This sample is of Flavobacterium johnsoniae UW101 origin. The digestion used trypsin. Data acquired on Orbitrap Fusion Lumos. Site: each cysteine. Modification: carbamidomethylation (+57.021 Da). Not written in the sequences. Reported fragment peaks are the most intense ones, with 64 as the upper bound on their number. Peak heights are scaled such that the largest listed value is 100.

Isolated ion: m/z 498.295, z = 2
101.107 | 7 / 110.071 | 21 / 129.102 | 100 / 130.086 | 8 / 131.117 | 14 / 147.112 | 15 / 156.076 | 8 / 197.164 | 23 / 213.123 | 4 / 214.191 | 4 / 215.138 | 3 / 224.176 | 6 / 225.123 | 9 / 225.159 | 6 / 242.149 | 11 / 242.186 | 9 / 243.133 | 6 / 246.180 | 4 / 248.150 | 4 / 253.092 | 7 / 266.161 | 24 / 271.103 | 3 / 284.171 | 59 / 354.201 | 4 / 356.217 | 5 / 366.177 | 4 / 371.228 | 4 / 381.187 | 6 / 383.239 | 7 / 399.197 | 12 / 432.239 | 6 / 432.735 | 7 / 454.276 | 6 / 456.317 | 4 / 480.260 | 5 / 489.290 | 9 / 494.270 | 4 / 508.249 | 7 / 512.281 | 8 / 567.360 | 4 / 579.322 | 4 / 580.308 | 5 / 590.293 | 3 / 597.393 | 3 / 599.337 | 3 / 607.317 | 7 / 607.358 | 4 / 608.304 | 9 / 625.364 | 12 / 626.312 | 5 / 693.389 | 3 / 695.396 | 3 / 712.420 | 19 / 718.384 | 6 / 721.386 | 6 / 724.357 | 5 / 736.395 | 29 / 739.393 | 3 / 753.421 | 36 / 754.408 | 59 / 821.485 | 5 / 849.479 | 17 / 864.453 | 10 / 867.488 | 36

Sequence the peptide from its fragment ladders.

The neutral mass is 994.575 Da for the 2+ precursor at m/z 498.295.

Start at 19.018 (water plus a proton) and follow the y series from the C-terminus:
y1 147.112: +128.094 = K
y2 284.171: +137.059 = H
y3 399.197: +115.026 = D
y4 512.281: +113.084 = L/I
y5 625.364: +113.083 = L/I
y6 754.408: +129.044 = E
y7 867.488: +113.080 = L/I
The last y ion falls 128.09 short of MH+, which corresponds to K

b series from the N-terminal end, starting value H+ (1.007):
b2 242.186: +241.179 = a mass that would fit K + L/I
b3 371.228: +129.042 = E
b5 597.393: +226.165 = perhaps L/I + L/I
b6 712.420: +115.027 = D
b7 849.479: +137.059 = H
Subtracting water and the last b ion from MH+: 128.09 = K

Matched to KIEIIDHK, 994.581 Da calc. These steps cannot tell L from I.

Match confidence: very strong
Assigned peaks: y1 (147.112), y2 (284.171), y3 (399.197), y4 (512.281), y5 (625.364), y6 (754.408), y7 (867.488), b2 (242.186), b3 (371.228), b5 (597.393), b6 (712.420), b7 (849.479), y1-H2O (129.102), y1-NH3 (130.086), y2-H2O (266.161), y3-H2O (381.187), y4-H2O (494.270), y5-H2O (607.358), y6-H2O (736.395), b2-H2O (224.176), b2-NH3 (225.159), b3-NH3 (354.201), b6-NH3 (695.396), a1 (101.107), a2 (214.191), a7 (821.485), p-H2O++ (489.290), internal IE-CO (215.138), internal IE-H2O (225.123), internal IE (243.133), internal DH (253.092), internal IEI (356.217), internal IDH (366.177), H immonium (110.071)
Another precursor seems to contribute: LQGEIAHVK (2+), giving b2 (242.149), y2 (246.180), y3 (383.239), y4 (454.276), y5 (567.360), y7 (753.421)